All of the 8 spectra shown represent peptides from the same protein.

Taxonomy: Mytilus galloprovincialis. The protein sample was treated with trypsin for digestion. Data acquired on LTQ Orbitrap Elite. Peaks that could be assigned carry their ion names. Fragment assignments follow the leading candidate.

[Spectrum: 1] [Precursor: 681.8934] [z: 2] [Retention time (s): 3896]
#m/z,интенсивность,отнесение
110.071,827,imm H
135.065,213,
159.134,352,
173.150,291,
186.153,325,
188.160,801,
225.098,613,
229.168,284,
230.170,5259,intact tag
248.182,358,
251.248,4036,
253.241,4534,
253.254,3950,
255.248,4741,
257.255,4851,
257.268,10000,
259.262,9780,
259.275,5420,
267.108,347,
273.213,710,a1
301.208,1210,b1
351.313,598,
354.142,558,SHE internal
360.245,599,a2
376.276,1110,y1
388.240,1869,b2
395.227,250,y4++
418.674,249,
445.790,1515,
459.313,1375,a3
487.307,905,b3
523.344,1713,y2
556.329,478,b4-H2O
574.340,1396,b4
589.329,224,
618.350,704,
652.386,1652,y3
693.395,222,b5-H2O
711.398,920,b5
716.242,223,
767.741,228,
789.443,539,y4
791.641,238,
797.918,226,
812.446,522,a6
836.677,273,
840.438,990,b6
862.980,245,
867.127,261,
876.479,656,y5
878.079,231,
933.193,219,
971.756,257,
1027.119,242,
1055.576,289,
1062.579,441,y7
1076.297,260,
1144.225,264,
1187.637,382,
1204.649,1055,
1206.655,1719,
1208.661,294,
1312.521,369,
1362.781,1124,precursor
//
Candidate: [TMT6plex]-ASVSHEFK[TMT6plex] [99%]

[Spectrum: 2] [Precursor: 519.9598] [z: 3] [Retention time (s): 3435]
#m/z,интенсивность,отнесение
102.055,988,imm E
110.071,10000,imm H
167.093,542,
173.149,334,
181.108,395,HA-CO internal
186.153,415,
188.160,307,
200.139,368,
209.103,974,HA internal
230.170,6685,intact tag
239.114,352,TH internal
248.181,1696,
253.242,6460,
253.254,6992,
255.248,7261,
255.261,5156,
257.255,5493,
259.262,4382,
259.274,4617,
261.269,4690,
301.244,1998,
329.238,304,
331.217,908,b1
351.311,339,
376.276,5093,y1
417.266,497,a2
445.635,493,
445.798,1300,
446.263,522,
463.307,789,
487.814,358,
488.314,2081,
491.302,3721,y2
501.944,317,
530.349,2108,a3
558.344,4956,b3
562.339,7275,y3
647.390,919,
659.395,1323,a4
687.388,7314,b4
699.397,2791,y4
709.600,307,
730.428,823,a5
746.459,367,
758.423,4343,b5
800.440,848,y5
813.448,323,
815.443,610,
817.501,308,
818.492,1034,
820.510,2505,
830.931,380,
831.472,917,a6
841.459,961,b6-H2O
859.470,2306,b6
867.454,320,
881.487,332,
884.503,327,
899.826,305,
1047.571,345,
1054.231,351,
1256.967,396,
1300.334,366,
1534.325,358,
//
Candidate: [TMT6plex]-TNIEATHADK[TMT6plex] [99%]

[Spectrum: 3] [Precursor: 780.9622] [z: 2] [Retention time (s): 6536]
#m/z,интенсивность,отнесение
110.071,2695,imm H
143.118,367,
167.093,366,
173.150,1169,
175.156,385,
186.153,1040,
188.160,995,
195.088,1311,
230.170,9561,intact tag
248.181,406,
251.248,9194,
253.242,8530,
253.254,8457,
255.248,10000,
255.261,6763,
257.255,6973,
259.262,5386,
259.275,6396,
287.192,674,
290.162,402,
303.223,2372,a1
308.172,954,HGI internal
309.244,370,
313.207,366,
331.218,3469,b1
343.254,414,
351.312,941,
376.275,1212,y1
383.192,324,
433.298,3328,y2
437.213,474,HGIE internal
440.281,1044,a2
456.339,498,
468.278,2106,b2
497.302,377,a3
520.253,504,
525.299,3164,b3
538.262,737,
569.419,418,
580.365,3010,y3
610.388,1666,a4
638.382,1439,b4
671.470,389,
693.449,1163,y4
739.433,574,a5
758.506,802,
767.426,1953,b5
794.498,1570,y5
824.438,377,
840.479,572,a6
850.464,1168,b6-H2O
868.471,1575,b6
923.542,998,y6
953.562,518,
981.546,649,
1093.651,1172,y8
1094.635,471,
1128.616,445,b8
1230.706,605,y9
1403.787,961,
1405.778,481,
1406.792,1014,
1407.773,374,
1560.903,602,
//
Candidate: [TMT6plex]-THGIETIFGK[TMT6plex] [99%]

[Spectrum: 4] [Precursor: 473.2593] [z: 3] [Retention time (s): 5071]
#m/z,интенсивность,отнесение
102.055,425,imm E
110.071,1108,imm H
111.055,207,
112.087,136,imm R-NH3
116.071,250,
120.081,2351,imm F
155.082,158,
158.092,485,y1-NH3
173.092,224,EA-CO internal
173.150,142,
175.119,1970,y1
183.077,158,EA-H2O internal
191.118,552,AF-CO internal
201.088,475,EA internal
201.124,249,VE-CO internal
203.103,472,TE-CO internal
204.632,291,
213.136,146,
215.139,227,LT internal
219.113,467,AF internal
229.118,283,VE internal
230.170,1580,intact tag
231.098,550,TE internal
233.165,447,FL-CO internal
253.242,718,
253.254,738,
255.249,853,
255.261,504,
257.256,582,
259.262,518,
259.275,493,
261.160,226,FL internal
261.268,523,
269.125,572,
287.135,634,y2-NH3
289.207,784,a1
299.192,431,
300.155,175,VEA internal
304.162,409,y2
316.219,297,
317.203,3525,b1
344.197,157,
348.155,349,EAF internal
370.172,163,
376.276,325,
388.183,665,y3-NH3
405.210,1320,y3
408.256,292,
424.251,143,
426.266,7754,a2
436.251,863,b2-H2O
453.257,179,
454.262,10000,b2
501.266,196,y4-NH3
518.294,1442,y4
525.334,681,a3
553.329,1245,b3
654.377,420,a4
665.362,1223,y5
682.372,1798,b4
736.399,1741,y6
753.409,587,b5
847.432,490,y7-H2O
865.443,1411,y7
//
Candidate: [TMT6plex]-SHVEAFLTER [99%]

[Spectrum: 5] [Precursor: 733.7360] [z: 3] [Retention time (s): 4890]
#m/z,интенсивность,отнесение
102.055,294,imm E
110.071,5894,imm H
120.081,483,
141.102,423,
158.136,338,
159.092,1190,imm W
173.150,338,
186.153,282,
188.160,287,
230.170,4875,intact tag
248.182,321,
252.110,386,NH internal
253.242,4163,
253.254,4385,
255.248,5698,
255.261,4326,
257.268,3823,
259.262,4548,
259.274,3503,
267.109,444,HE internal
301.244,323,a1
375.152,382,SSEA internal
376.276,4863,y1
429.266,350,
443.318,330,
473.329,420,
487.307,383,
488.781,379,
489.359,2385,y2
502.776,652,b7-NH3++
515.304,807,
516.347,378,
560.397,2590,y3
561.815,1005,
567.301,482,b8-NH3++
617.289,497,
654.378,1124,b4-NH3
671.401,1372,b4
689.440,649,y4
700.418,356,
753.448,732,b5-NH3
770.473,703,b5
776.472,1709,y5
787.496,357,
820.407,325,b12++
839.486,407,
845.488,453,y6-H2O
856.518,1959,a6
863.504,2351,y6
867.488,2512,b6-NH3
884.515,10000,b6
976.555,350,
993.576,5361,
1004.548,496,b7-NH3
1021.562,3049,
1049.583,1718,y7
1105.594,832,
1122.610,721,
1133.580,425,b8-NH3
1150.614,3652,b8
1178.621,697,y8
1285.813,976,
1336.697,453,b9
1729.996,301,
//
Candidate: [TMT6plex]-VRGEVNHEWSSEAIK[TMT6plex] [99%]

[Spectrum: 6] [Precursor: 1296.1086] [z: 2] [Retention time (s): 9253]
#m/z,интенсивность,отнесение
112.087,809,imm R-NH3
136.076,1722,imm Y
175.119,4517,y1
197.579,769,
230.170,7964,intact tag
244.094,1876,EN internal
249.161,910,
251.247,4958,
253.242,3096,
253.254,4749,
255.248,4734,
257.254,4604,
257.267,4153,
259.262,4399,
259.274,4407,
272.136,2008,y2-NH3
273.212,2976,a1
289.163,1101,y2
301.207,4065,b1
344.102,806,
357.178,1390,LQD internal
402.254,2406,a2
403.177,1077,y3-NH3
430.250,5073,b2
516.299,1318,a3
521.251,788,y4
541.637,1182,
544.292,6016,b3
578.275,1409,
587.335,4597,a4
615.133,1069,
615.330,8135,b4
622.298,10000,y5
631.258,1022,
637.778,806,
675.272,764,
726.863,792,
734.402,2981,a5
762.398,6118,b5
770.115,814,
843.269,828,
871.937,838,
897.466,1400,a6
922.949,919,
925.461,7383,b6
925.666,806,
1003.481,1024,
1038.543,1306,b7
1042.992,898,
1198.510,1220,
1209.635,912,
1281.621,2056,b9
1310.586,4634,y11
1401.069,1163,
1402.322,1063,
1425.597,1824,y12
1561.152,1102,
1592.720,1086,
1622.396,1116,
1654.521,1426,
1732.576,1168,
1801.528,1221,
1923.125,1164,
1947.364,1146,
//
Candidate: [TMT6plex]-AENAFYLQDIC[Carbamidomethyl]NSVDTTMNR [99%]

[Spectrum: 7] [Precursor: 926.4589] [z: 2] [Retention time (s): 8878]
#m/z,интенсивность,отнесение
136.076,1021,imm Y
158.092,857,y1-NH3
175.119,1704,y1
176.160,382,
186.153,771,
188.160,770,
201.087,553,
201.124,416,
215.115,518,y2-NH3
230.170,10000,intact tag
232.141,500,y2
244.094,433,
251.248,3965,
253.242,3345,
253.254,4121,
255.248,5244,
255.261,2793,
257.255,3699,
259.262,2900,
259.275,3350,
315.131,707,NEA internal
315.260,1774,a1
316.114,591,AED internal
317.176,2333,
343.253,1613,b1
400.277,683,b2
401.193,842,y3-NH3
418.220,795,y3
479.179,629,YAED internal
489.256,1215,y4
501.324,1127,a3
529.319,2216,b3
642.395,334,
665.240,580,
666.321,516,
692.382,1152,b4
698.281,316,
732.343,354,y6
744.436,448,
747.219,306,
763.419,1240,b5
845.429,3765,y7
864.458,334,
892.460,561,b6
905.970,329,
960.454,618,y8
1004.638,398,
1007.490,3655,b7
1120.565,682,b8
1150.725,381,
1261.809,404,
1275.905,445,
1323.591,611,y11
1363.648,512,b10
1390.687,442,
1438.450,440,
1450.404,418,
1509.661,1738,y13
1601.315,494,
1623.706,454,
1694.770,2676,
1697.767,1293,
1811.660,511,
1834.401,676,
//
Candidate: [TMT6plex]-IGEYAEDLNEAWGR [99%]

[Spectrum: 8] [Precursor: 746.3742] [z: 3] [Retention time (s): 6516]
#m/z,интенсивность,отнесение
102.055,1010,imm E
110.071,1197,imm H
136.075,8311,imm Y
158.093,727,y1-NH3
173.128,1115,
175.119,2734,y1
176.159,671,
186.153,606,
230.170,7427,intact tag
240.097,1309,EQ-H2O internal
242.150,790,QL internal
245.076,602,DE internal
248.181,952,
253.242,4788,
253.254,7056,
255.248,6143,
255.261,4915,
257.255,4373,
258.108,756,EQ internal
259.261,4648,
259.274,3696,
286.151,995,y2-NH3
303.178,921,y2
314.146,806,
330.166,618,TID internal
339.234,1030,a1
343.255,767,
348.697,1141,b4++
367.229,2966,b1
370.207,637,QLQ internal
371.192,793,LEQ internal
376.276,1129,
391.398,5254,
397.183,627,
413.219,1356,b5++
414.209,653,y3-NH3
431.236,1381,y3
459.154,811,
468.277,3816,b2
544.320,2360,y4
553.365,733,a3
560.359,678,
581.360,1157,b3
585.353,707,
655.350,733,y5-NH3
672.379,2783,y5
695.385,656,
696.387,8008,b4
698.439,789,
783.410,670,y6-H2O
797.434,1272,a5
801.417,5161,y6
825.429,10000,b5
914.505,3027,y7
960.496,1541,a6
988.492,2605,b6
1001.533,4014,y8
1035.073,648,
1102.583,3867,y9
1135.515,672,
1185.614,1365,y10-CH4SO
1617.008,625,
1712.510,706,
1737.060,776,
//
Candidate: [TMT6plex]-HTIDEYM[Oxidation]TSLEQLQQR [99%]

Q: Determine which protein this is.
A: VWFD domain-containing protein (MGAL_10B092382A, A0A8B6HNF8).